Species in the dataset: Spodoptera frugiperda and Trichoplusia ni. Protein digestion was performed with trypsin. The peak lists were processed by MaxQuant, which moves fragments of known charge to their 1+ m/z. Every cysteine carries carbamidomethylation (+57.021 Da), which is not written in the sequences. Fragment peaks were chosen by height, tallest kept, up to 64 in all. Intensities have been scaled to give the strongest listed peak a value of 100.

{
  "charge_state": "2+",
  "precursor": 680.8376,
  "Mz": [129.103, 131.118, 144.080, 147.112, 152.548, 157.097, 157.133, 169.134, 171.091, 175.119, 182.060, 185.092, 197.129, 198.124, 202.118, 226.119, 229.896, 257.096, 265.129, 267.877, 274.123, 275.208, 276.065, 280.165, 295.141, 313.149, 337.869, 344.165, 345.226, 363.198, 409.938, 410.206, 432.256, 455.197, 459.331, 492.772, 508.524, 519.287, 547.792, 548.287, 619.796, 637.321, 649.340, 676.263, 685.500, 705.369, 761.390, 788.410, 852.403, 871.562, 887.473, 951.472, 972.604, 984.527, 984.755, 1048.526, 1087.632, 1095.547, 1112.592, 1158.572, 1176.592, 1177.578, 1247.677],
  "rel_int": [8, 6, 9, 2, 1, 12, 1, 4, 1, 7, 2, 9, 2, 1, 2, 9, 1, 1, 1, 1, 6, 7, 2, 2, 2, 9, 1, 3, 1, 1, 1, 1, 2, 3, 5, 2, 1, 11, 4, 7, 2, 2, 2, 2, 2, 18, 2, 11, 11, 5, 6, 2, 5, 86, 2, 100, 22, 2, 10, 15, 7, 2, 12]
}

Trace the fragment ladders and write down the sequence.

Precursor record: m/z 680.8376 | charge 2+ | neutral mass 1359.661 Da.

The y series goes from the C-terminus, and its starting value is water plus a proton (19.018):
y1 175.119: +156.101 = R
y3 345.226: +170.107 = a gap, perhaps A + V, or G + L/I
y4 432.256: +87.030 = S
y5 519.287: +87.031 = S
y6 705.369: +186.082 = W
y7 852.403: +147.034 = M(+15.99)
y8 951.472: +99.069 = V
y9 1048.526: +97.054 = P
y10 1176.592: +128.066 = Q
Subtract the last y ion from the whole peptide (MH+): 184.08 = a gap, perhaps P + S

Series: b; read from: N-terminus; start: a proton (1.007):
b2 185.092: +184.085 = a gap, perhaps P + S
b3 313.149: +128.057 = Q
b4 410.206: +97.057 = P

These steps get as far as [184.085]QPVM[Oxidation]WSS[170.107]R, leaving the gaps open.

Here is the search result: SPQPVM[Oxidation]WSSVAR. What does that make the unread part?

SP weighs 184.085, for the gap of 184.085.
VA weighs 170.106, for the gap of 170.107.
The whole peptide comes to 1359.661 Da, against 1359.661 measured.

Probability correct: 99%
Labelled peaks:
m/z 157.097: a_2
m/z 169.134: internal PV-28
m/z 175.119: y_1
m/z 185.092: b_2
m/z 197.129: internal PV
m/z 198.124: internal PQ-28
m/z 226.119: internal PQ
m/z 295.141: b_3-18
m/z 313.149: b_3
m/z 344.165: internal PVM[Oxidation]
m/z 345.226: y_3
m/z 410.206: b_4
m/z 432.256: y_4
m/z 519.287: y_5
m/z 637.321: y_11^2+
m/z 705.369: y_6
m/z 788.410: y_7-64
m/z 852.403: y_7
m/z 887.473: y_8-64
m/z 951.472: y_8
m/z 984.527: y_9-64
m/z 1048.526: y_9
m/z 1112.592: y_10-64
m/z 1158.572: y_10-18
m/z 1176.592: y_10